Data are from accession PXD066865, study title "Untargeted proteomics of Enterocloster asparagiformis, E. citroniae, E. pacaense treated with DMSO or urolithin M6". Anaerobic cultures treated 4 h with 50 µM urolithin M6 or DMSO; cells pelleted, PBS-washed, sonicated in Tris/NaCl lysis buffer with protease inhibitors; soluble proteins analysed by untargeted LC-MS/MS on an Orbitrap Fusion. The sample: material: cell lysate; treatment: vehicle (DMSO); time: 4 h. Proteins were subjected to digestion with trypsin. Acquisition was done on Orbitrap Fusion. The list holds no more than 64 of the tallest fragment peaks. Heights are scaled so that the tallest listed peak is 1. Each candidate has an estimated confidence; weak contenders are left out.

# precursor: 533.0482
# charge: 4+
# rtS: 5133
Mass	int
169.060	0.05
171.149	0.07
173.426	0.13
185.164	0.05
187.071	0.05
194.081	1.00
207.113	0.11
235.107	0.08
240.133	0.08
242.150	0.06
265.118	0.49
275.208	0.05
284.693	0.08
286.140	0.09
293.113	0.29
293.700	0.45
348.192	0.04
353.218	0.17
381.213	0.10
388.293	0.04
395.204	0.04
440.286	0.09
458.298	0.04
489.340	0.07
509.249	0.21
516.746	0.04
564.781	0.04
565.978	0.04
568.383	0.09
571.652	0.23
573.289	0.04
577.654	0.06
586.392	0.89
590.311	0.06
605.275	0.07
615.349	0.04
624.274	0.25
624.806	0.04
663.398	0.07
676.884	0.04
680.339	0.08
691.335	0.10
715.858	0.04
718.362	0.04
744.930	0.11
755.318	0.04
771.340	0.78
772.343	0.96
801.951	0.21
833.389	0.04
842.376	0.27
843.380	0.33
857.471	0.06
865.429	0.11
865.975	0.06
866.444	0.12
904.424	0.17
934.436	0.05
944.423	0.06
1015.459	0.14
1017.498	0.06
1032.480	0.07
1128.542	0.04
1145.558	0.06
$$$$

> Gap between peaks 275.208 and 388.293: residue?
A difference of 113.085 is observed; it matches leucine or isoleucine (L/I), residue mass 113.084.

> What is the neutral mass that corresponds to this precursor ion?
Take the m/z, subtract 1.00728, multiply what remains by 4, and you get 2128.164 Da.

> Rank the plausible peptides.
1. EGVIQNYNRIDGAIPTIKK 0.99

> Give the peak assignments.
169.060 (b2-H2O), 187.071 (b2), 242.150 (internal GAI), 275.208 (y2), 284.693 (y5-H2O(2+)), 286.140 (b3), 293.700 (y5(2+)), 381.213 (b4-H2O), 388.293 (y3), 440.286 (internal PTIK), 489.340 (y4), 568.383 (y5-H2O), 577.654 (y15(3+)), 586.392 (y5), 615.349 (y16(3+)), 663.398 (y12(2+)), 680.339 (b12(2+)), 715.858 (b13(2+)), 744.930 (y13(2+)), 801.951 (y14(2+)), 857.471 (y15-NH3(2+)), 865.975 (y15(2+))

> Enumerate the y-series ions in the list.
y2, y3, y4, y5, y12, y13, y14, y15 and y16.

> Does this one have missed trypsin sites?
The sequence shows 2: after R9 and K18.

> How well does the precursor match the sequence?
With a calculated m/z of 533.0483, the error comes to -0.2 ppm.

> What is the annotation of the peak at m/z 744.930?
Assignment for m/z 744.930: y13(2+), i.e. the last 13 residues (YNRIDGAIPTIKK), charge 2+.